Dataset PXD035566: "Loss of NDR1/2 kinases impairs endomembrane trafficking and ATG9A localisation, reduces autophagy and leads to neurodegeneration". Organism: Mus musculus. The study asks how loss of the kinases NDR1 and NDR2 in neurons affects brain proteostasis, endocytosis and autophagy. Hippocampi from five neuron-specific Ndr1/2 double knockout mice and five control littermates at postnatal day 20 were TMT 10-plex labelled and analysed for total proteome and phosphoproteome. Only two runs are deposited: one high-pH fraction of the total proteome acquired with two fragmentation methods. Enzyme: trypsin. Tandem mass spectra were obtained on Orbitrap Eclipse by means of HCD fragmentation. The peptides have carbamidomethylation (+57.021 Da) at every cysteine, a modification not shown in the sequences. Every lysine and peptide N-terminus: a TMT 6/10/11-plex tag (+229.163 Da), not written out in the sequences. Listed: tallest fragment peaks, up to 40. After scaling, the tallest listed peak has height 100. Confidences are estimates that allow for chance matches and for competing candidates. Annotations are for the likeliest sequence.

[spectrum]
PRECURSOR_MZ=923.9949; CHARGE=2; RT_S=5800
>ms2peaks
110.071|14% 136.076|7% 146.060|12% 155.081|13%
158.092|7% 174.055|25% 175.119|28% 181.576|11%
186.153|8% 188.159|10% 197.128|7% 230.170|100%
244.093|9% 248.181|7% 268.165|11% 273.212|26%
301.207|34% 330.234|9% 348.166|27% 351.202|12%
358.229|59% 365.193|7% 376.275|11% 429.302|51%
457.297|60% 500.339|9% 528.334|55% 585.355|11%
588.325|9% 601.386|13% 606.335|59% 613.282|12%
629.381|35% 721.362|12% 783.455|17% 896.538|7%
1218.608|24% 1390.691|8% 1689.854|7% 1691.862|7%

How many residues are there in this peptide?
15 residues.

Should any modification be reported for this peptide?
Yes, modified as follows: oxidation to kynurenine on W14.

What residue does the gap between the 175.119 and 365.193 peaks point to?
A gap of 190.074 fits tryptophan (W) with oxidation to kynurenine, residue mass 190.074.

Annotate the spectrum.
175.119 is y1 +R; 365.193 is y2 +W[Trp->Kynurenin]; 606.335 is y4 +QL; 721.362 is y5 +D; 1218.608 is y10; 1390.691 is y12 +AT; 301.207 is b1 +A; 358.229 is b2 +G; 457.297 is b3 +V; 528.334 is b4 +A; 629.381 is b5 +T; 783.455 is b7 +PG; 896.538 is b8 +L; 158.092 is y1-17; 348.166 is y2-17; 588.325 is y4-18; 273.212 is a1; 330.234 is a2; 429.302 is a3; 500.339 is a4; 601.386 is a5; 155.081 is int PG; 244.093 is int DQ; 268.165 is int PGL; 613.282 is int PGLTED; 230.170 is intact tag

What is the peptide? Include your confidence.
AGVATPGLTEDQLW[Trp->Kynurenin]R 0.90

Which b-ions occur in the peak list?
b1, b2, b3, b4, b5, b7 and b8.